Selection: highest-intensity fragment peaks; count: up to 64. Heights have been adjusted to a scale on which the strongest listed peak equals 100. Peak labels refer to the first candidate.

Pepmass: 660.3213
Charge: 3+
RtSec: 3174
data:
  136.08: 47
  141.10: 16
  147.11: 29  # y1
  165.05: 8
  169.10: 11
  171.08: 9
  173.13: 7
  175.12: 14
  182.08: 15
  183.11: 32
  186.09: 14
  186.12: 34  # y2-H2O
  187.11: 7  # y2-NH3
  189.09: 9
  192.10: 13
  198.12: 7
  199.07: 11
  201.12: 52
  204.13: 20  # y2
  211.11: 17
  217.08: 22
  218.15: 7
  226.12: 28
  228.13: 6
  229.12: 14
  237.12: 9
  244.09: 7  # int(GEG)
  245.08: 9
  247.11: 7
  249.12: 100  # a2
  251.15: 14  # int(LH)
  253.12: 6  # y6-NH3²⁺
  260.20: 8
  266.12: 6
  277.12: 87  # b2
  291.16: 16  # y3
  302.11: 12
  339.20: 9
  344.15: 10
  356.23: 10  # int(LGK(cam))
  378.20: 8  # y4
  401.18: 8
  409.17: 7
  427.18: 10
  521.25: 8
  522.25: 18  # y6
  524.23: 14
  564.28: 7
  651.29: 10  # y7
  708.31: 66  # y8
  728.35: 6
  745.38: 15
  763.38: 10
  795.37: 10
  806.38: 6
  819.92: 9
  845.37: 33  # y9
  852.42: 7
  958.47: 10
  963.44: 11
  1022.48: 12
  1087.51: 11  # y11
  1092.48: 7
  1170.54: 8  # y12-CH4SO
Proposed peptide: FELGK(cam)LM(ox)ELHGEGSSSGK
P(correct): 70%
Neutral mass: 1977.942 Da

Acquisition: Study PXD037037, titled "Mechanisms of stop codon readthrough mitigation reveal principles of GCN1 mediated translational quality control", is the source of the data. The study's record names Caenorhabditis elegans and Homo sapiens. enzyme=trypsin. Instrument: Q Exactive HF; fragmentation: HCD.